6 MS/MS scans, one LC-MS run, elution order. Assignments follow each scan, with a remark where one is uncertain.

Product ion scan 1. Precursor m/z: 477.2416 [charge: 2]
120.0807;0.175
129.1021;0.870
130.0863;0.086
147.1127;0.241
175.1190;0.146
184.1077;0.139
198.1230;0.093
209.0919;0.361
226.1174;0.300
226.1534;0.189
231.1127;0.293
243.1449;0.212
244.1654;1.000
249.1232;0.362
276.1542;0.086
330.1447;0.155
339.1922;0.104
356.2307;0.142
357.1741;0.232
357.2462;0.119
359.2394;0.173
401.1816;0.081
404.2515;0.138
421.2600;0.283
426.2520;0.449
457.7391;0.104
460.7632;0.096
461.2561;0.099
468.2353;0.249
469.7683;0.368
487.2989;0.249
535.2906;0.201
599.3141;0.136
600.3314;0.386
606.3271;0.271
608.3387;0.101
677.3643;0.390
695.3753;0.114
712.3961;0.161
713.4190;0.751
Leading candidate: EFAAMKEK
Probability correct: 99%
What each peak is: 120.0807 [F immonium] | 129.1021 [y1-H2O] | 130.0863 [y1-NH3] | 147.1127 [y1] | 249.1232 [a2] | 276.1542 [y2] | 330.1447 [b3-H2O] | 401.1816 [b4-H2O] | 404.2515 [y3] | 468.2353 [prec-H2O²⁺] | 535.2906 [y4] | 606.3271 [y5] | 677.3643 [y6]

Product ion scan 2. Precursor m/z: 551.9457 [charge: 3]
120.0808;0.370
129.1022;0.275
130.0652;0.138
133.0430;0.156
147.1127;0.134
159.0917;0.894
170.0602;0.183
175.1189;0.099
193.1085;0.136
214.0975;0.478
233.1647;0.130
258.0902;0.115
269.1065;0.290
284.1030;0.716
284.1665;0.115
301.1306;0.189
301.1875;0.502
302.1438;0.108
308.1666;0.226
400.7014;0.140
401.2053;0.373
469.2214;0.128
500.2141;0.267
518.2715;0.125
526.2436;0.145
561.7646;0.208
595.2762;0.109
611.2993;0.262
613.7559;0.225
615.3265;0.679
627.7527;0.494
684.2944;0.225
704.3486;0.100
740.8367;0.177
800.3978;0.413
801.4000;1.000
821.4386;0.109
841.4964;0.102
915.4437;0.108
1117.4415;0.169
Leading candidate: ATFIVGEDGKMTASAR
Probability correct: 90%
What each peak is: 120.0808 [F immonium] | 175.1189 [y1] | 561.7646 [y11²⁺] | 611.2993 [y12²⁺] | 821.4386 [y8]

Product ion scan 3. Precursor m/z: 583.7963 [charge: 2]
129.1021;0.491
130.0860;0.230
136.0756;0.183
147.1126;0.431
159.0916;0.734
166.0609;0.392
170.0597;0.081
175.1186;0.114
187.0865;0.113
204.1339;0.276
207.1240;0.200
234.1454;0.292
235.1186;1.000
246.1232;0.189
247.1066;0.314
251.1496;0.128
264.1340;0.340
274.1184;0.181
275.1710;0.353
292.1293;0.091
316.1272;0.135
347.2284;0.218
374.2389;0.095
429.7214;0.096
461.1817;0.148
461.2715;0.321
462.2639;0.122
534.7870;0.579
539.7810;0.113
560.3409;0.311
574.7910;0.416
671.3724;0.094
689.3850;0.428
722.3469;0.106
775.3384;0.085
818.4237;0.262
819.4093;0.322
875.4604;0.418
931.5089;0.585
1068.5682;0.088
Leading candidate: QYWEVSVAGK
Probability correct: 99%
What each peak is: 129.1021 [y1-H2O] | 130.0860 [y1-NH3] | 136.0756 [Y immonium] | 147.1126 [y1] | 159.0916 [W immonium] | 204.1339 [y2] | 264.1340 [a2] | 274.1184 [b2-H2O] | 275.1710 [y3] | 292.1293 [b2] | 316.1272 [int(WE)] | 374.2389 [y4] | 429.7214 [y8-NH3²⁺] | 461.1817 [b3-NH3] | 461.2715 [y5] | 560.3409 [y6] | 574.7910 [prec-H2O²⁺] | 671.3724 [y7-H2O] | 689.3850 [y7] | 775.3384 [b6-H2O] | 875.4604 [y8]

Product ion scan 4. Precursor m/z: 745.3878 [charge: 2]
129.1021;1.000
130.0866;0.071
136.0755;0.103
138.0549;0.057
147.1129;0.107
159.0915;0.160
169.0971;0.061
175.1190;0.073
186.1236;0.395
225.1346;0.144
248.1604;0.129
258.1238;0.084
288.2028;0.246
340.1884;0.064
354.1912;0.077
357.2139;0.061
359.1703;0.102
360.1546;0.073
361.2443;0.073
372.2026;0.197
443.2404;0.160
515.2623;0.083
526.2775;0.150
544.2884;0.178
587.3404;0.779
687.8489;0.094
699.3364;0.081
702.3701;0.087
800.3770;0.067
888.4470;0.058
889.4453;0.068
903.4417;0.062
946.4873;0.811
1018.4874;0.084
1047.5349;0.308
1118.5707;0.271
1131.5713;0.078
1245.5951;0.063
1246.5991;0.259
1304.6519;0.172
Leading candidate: GKWATPFDPELTK
Probability correct: 99%
What each peak is: 129.1021 [y1-H2O] | 130.0866 [y1-NH3] | 147.1129 [y1] | 159.0915 [W immonium] | 169.0971 [b2-NH3] | 186.1236 [b2] | 248.1604 [y2] | 258.1238 [int(WA)] | 340.1884 [int(PEL)] | 354.1912 [b3-H2O] | 359.1703 [int(WAT)] | 360.1546 [int(PFD)] | 361.2443 [y3] | 372.2026 [b3] | 443.2404 [b4] | 515.2623 [y9-H2O²⁺] | 526.2775 [b5-H2O] | 544.2884 [b5] | 587.3404 [y5] | 699.3364 [int(PFDPEL)] | 702.3701 [y6] | 903.4417 [b8] | 946.4873 [y8] | 1047.5349 [y9] | 1118.5707 [y10] | 1304.6519 [y11]

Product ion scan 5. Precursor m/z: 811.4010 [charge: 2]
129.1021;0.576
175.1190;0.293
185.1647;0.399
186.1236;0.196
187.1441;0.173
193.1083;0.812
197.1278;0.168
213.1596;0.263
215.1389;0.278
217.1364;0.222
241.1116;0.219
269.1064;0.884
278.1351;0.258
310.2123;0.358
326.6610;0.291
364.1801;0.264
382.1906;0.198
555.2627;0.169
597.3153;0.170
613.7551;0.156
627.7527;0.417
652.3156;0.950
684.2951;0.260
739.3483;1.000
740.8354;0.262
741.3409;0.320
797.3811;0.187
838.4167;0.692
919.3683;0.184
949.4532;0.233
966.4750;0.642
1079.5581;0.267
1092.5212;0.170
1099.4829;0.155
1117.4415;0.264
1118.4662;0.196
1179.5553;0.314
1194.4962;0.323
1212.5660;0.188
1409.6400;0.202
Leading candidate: VLTESGSEMVEAELK
Probability correct: 60%
Could also be: something unlisted (40%)
What each peak is: 129.1021 [y1-H2O] | 185.1647 [a2] | 213.1596 [b2] | 1092.5212 [y10] | 1179.5553 [y11] | 1409.6400 [y13]

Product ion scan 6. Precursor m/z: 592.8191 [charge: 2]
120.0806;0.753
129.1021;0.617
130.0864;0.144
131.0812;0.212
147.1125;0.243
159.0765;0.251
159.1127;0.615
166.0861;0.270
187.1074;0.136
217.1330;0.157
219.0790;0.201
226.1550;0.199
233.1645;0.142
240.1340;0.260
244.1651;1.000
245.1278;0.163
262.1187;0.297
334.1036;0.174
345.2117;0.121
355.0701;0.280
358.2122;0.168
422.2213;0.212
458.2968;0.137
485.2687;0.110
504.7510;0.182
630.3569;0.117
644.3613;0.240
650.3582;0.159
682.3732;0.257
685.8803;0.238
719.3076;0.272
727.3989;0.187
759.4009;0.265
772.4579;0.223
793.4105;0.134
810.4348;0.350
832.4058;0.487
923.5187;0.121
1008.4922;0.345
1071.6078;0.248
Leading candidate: GGFIQFITSSK
Probability correct: 99%
What each peak is: 120.0806 [F immonium] | 129.1021 [y1-H2O] | 130.0864 [y1-NH3] | 147.1125 [y1] | 262.1187 [b3] | 422.2213 [y4] | 682.3732 [y6] | 793.4105 [y7-NH3] | 810.4348 [y7] | 923.5187 [y8]
Further peaks fit a co-eluting peptide: ASVM(ox)ADIDALKADITPK (3+), giving 159.0765 [b2] | 244.1651 [y2] | 345.2117 [y3] | 458.2968 [y4] | 644.3613 [y6] | 772.4579 [y7] | 1071.6078 [y10]

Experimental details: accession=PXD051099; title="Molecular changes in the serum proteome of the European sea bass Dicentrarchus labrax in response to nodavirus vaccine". Species: Dicentrarchus labrax. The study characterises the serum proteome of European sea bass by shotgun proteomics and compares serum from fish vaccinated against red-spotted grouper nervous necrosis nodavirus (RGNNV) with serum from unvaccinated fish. Sample details: material: blood serum. Digestion: trypsin. Tandem mass spectra were obtained on Orbitrap Exploris 480.